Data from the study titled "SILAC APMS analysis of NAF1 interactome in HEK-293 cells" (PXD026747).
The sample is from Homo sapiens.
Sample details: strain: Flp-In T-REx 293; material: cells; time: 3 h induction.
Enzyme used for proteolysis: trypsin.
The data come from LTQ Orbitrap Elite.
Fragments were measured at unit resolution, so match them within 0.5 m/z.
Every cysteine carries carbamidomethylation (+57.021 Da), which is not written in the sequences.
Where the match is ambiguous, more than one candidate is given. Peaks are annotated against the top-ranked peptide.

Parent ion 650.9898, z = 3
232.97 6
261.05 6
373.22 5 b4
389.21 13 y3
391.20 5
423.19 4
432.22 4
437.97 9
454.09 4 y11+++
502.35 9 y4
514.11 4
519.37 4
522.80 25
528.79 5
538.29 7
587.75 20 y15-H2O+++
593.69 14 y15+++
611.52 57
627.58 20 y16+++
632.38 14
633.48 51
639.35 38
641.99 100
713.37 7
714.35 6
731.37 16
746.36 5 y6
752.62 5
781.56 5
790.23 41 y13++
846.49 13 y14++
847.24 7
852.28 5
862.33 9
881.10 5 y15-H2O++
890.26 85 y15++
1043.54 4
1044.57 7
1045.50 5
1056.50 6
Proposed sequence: ATSLGR(+6)PEEEEDELAHR(+6)
Certainty: favoured
Observed mass: 1949.948 Da